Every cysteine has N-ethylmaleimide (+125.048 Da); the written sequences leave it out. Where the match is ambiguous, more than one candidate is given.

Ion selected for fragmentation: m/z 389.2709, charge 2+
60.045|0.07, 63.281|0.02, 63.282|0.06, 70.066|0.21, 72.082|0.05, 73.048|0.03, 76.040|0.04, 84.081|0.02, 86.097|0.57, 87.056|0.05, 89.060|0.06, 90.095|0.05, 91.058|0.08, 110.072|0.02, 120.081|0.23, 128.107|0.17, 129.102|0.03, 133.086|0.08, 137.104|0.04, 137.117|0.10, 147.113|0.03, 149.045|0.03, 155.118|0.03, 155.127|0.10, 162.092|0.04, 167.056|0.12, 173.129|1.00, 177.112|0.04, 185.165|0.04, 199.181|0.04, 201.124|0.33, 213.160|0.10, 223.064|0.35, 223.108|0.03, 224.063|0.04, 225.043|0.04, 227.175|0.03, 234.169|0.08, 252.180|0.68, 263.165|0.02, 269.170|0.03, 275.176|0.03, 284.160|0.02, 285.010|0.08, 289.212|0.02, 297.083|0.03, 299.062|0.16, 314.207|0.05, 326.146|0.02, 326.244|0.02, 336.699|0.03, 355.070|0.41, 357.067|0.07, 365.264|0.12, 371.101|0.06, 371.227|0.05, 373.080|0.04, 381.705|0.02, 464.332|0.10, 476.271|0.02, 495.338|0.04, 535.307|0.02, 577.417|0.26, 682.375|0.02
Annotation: y1 at 155.13, y2 at 252.18, y3 at 365.26, y4 at 464.33, y5 at 577.42, y5²⁺ at 289.21, b2 at 201.12, b3 at 314.21, y1-H2O at 137.12, y2-H2O at 234.17, a1 at 60.05, a2 at 173.13, internal LV-CO at 185.17, internal LL-CO at 199.18, internal LV at 213.16, internal LL at 227.18, internal LLV at 326.24, immonium P at 70.07, immonium V at 72.08, immonium L/I at 86.10
Suggested sequence: SLLVIPK[Label:13C(6)15N(2)], probability 98%
Modifications: a heavy SILAC label on K7
Theoretical neutral mass: 776.5251 Da
Precursor mass error: +2.7 ppm
Intensity explained: 58%

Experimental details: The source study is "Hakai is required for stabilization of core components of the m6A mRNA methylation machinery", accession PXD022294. The sample material stems from Drosophila melanogaster. Sample conditions: strain: S2R+; material: cells; silac mix: Hakai knockdown (heavy) vs lacZ control knockdown (light), forward. Digested with trypsin. For these measurements the instrument was Q Exactive Plus and fragmentation was done by HCD.